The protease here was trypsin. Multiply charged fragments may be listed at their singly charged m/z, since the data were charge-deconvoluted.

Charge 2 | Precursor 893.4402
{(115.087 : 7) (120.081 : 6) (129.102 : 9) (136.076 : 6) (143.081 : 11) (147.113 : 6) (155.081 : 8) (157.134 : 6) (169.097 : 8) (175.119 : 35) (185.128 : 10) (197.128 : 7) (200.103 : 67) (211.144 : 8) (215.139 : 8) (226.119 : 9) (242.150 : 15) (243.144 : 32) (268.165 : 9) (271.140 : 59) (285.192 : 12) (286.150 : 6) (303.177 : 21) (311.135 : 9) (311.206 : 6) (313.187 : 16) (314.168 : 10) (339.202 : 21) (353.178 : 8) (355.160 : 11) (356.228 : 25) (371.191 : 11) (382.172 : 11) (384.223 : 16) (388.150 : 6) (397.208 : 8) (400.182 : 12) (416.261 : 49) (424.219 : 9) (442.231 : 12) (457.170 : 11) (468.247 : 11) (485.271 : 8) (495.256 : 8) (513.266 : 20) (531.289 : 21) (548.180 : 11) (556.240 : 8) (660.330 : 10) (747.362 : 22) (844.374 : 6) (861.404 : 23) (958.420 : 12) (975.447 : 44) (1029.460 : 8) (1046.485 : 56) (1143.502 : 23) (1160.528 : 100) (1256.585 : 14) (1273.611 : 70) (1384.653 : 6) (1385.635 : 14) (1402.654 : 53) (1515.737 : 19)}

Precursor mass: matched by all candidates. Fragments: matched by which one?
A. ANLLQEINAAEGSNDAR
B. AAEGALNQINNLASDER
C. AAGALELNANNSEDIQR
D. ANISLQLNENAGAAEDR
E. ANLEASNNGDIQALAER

Answer: C (AAGALELNANNSEDIQR). How many b and y ions does each candidate match? 1 for A, 5 for B, 18 for C, 1 for D and 1 for E.

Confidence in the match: confident, 99%
Annotated peaks: 115.087 a2+ | 143.081 b2+ | 157.134 int. AL-CO | 175.119 y1+ | 185.128 int. AL | 200.103 b3+ | 242.150 int. IQ | 243.144 a4+ | 271.140 b4+ | 286.150 y2-NH3+ | 303.177 y2+ | 313.187 int. AGAL | 314.168 int. ALE | 356.228 a5+ | 371.191 int. GALE | 384.223 b5+ | 416.261 y3+ | 485.271 a6+ | 495.256 b6-H2O+ | 513.266 b6+ | 531.289 y4+ | 660.330 y5+ | 747.362 y6+ | 844.374 y7-NH3+ | 861.404 y7+ | 958.420 y8-NH3+ | 975.447 y8+ | 1029.460 y9-NH3+ | 1046.485 y9+ | 1143.502 y10-NH3+ | 1160.528 y10+ | 1256.585 y11-NH3+ | 1273.611 y11+ | 1384.653 y12-H2O+ | 1385.635 y12-NH3+ | 1402.654 y12+ | 1515.737 y13+